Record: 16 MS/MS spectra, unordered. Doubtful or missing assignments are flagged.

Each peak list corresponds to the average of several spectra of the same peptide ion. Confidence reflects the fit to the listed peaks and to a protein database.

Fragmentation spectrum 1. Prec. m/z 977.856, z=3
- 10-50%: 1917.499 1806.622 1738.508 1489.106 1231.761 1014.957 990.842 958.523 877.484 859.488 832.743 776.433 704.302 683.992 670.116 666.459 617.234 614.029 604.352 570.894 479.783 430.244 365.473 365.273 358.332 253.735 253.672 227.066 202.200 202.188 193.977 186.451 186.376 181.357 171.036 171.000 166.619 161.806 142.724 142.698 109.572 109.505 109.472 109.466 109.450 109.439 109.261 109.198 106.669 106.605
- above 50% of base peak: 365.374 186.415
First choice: [iTRAQ8plex]-EAVTATVLQMLMGGGGSFSAGGPGK[iTRAQ8plex]
Certainty: 60%
Annotated peaks:
430.244  y(7)-H2O++
604.352  b(3)
776.433  b(5)
859.488  b(6)-H2O
877.484  b(6)
958.523  b(7)-H2O

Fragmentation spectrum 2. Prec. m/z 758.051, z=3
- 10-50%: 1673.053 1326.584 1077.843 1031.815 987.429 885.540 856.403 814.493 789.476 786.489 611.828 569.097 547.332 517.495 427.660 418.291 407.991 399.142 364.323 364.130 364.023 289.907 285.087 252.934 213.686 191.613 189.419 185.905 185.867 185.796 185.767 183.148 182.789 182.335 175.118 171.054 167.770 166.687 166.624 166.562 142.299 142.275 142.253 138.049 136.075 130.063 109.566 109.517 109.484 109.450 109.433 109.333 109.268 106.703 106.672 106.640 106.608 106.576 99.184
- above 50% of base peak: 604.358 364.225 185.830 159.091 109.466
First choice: [iTRAQ8plex]-LEGPIAWDVMYNFEQR
Certainty: 99%
Annotated peaks:
136.075  imm(Y)
159.091  imm(W)
175.118  y(1)
418.291  b(1)
547.332  b(2)
604.358  b(3)
786.489  a(5)
814.493  b(5)
856.403  y(6)
885.540  b(6)
987.429  y(7)

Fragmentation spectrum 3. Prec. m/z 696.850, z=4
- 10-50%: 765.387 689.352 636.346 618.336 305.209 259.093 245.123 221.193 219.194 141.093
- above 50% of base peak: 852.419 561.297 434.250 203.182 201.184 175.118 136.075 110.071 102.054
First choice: [iTRAQ8plex]-ETTEEGSGEK[iTRAQ8plex]FEYQAEVSR
Certainty: 90%
Annotated peaks:
102.054  imm(E)
136.075  imm(Y)
175.118  y(1)
245.123  y(2)-NH3
259.093  int EE
305.209  cleaved tag
434.250  b(1)
561.297  y(5)
618.336  b(3)-H2O
636.346  b(3)
689.352  y(6)
765.387  b(4)
852.419  y(7)

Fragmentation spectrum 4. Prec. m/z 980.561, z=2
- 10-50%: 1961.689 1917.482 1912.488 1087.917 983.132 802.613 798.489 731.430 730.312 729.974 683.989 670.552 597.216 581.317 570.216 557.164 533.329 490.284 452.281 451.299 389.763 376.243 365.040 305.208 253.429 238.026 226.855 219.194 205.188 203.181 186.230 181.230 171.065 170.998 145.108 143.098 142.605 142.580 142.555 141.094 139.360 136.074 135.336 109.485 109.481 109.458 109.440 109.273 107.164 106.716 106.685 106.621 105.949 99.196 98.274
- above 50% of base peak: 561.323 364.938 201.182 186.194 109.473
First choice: [iTRAQ8plex]-ANAVALGNYLMSK[iTRAQ8plex]
Certainty: 90%
Annotated peaks:
136.074  imm(Y)
305.208  cleaved tag
376.243  b(1)
490.284  b(2)
533.329  a(3)
561.323  b(3)
731.430  b(5)

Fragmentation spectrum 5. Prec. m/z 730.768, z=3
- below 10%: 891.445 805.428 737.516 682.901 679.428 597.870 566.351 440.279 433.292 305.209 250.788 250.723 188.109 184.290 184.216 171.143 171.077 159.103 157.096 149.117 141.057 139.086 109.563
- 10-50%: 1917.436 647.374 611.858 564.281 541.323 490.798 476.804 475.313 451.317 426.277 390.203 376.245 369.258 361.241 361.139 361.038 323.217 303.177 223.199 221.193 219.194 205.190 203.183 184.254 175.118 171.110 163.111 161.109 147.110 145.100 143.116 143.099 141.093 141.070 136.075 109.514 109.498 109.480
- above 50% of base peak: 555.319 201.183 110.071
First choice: [iTRAQ8plex]-K[iTRAQ8plex]NEEIAAFLDK[iTRAQ8plex]
Certainty: 99%
Annotated peaks:
305.209  cleaved tag
369.258  b(1)++
426.277  b(2)++
451.317  y(1)
490.798  b(3)++
541.323  y(7)++
555.319  b(4)++
566.351  y(2)
611.858  b(5)++
647.374  b(6)++
679.428  y(3)
682.901  b(7)++
737.516  b(1)

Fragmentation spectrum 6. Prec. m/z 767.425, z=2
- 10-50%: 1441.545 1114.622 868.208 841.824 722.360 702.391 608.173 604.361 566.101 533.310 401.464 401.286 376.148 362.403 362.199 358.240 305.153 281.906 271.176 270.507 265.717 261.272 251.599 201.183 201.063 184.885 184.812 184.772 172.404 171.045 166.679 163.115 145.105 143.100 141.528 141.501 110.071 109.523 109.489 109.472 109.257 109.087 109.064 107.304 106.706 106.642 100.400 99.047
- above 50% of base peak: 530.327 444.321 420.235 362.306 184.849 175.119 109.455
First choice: [iTRAQ8plex]-DLAVEGN[Deamidated]EIIR
Certainty: 99%
Annotated peaks:
175.119  y(1)
271.176  y(2)-NH3
401.286  y(3)
420.235  b(1)
530.327  y(4)
533.310  b(2)
604.361  b(3)
702.391  y(6)
1114.622  y(10)

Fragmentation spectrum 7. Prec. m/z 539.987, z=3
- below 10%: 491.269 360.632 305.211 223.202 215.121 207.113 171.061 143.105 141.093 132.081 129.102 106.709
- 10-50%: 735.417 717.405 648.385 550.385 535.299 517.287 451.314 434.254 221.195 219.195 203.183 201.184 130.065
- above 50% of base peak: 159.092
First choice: [iTRAQ8plex]-ETLSFWVK[iTRAQ8plex]
Certainty: 99%
Annotated peaks:
159.092  imm(W)
305.211  cleaved tag
434.254  b(1)
451.314  y(1)
517.287  b(2)-H2O
535.299  b(2)
550.385  y(2)
648.385  b(3)
717.405  b(4)-H2O
735.417  b(4)

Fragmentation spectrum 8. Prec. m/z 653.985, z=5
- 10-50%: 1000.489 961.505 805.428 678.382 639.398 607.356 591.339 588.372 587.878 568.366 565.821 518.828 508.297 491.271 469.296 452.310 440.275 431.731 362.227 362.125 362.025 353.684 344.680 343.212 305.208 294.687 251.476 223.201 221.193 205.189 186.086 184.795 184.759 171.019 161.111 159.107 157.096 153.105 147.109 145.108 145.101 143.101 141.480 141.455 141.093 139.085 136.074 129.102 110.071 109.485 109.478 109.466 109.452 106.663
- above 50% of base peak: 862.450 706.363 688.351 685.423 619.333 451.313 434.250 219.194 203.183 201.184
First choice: [iTRAQ8plex]-EGQSVGVIADGIDK[iTRAQ8plex]NGK[iTRAQ8plex]PHK[iTRAQ8plex]
Certainty: 99%
Annotated peaks:
110.071  imm(H)
294.687  y(2)++
305.208  cleaved tag
343.212  y(3)++
434.250  b(1)
451.313  y(1)
452.310  y(1) isotope
491.271  b(2)
587.878  y(5)++
588.372  y(2)
591.339  a(3)
619.333  b(3)
685.423  y(3)
688.351  b(4)-H2O
706.363  b(4)
805.428  b(5)
862.450  b(6)
961.505  b(7)

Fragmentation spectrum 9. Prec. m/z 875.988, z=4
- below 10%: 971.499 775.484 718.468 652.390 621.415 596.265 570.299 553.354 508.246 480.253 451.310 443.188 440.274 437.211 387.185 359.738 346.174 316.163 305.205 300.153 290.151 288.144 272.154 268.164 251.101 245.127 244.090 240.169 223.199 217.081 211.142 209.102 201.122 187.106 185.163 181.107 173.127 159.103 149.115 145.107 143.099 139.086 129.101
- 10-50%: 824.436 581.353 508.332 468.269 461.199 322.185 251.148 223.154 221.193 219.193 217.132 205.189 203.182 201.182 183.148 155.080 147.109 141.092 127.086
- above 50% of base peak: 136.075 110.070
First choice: [iTRAQ8plex]-YLAGDFVSLADLAHLPFTDYLVGPIGK[iTRAQ8plex]
Certainty: 90%
Annotated peaks:
110.070  imm(H)
127.086  int GP-CO
136.075  imm(Y)
155.080  int GP
173.127  int SL-CO
181.107  int AH-CO
183.148  int LP-CO
187.106  int VS
201.122  int SL
209.102  int AH
211.142  int LP
217.081  int TD
217.132  int PF-CO
223.154  int HL-CO
244.090  int AGD
245.127  int PF
251.148  int HL
268.164  int GPI
272.154  int SLA
300.153  int LAD
305.205  cleaved tag
322.185  int LAH
346.174  int PFT
359.738  y(4)++
387.185  int SLAD
437.211  int DLAH
440.274  a(1)
451.310  y(1)
461.199  int PFTD
468.269  b(1)
508.332  y(2)
553.354  a(2)
581.353  b(2)
621.415  y(3)
652.390  b(3)
718.468  y(4)
775.484  y(5)
824.436  b(5)
971.499  b(6)

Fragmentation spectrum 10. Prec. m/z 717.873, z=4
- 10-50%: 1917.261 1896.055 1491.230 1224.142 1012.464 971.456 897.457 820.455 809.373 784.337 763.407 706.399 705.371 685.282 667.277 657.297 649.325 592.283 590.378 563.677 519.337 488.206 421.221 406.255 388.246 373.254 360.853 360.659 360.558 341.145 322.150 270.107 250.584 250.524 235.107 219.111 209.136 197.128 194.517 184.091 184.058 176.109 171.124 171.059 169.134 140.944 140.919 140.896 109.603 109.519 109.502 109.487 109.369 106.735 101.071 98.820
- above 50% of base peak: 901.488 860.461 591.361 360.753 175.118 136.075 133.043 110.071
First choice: [iTRAQ8plex]-TIAETVGNTVDENGYVPVIC[Carbamidomethyl]GLSR
Certainty: 90%
Annotated peaks:
133.043  imm(C(cam))
136.075  imm(Y)
175.118  y(1)
406.255  b(1)
519.337  b(2)
590.378  b(3)
592.283  y(5)
705.371  y(6)
820.455  b(5)
901.488  y(8)

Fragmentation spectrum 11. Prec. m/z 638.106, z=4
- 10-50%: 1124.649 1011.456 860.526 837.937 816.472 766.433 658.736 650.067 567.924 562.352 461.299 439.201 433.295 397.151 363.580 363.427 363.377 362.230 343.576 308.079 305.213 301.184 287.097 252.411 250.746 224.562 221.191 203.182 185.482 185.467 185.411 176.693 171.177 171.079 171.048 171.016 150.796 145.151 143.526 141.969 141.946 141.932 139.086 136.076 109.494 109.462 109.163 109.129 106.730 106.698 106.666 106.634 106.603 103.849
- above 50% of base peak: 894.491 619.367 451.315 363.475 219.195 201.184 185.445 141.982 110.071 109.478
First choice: [iTRAQ8plex]-GVTGFQILPN[Deamidated]GNMVLHDK[iTRAQ8plex]
Certainty: 70%
Alternatives: [iTRAQ8plex]-GVTGFQILPNGN[Deamidated]MVLHDK[iTRAQ8plex] - 20%
Annotated peaks (first sequence):
110.071  imm(H)
287.097  int N[Deamidated]GN
305.213  cleaved tag
362.230  b(1)
451.315  y(1)
461.299  b(2)
619.367  b(4)
766.433  b(5)
894.491  b(6)

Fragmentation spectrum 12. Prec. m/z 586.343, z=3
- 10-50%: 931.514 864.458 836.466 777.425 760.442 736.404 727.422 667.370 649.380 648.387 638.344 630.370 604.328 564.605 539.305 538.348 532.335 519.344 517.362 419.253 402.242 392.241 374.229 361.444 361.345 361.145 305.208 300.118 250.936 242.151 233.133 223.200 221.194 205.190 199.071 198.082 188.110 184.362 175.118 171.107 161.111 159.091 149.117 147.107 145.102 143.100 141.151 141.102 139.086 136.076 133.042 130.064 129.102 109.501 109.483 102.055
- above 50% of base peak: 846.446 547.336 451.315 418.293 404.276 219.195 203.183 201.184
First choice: [iTRAQ8plex]-LETESLLQ[Deamidated]SK[iTRAQ8plex]
Certainty: 99%
Annotated peaks:
102.055  imm(E)
305.208  cleaved tag
418.293  b(1)
451.315  y(1)
519.344  a(2)
538.348  y(2)
547.336  b(2)
630.370  b(3)-H2O
648.387  b(3)
649.380  y(3)-H2O
777.425  b(4)
836.466  a(5)
846.446  b(5)-H2O
864.458  b(5)

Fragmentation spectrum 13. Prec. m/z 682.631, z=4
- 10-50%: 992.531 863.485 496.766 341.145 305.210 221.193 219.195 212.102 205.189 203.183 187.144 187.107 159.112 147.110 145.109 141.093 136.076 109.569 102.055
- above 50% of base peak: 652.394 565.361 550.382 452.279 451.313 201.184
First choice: [iTRAQ8plex]-FISPNEVSVETIDGGNTIVK[iTRAQ8plex]
Certainty: 90%
Annotated peaks:
102.055  imm(E)
159.112  int VS-CO
187.107  int VS
212.102  int PN
305.210  cleaved tag
341.145  int PNE
451.313  y(1)
452.279  b(1)
550.382  y(2)
565.361  b(2)
652.394  b(3)
863.485  b(5)
992.531  b(6)

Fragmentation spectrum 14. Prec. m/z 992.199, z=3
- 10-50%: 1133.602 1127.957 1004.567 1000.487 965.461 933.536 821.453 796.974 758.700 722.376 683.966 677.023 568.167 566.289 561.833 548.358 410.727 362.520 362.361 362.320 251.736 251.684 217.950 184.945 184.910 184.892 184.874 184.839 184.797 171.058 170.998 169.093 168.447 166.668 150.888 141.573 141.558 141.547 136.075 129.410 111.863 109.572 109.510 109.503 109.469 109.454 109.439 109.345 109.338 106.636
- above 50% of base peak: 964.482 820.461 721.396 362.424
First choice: [iTRAQ8plex]-TTVDVIAELLGFNGYIPAYNTVSGR
Certainty: 90%
Annotated peaks:
136.075  imm(Y)
721.396  b(4)
820.461  b(5)
821.453  b(5) isotope
933.536  b(6)
964.482  y(9)
1004.567  b(7)
1133.602  b(8)

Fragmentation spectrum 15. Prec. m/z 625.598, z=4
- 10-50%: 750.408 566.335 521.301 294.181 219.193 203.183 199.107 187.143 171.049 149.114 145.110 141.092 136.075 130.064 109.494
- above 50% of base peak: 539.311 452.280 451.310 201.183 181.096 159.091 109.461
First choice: [iTRAQ8plex]-FSPNTLQPTIVSASWDK[iTRAQ8plex]
Certainty: 90%
Annotated peaks:
159.091  imm(W)
181.096  int PT-H2O
199.107  int PT
451.310  y(1)
452.280  b(1)
521.301  b(2)-H2O
539.311  b(2)
566.335  y(2)
750.408  b(4)

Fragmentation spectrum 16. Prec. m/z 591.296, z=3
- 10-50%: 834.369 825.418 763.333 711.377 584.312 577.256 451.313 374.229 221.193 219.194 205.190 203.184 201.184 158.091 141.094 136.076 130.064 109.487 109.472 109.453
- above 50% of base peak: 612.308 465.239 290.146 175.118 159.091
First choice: [iTRAQ8plex]-C[Carbamidomethyl]FVGGLAWATDDR
Certainty: 99%
Annotated peaks:
158.091  y(1)-NH3
159.091  imm(W)
175.118  y(1)
290.146  y(2)
465.239  b(1)
577.256  y(5)
584.312  a(2)
612.308  b(2)
711.377  b(3)
763.333  y(6)
825.418  b(5)
834.369  y(7)

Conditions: The sample was taken from Arabidopsis thaliana. How were the ions fragmented? By HCD.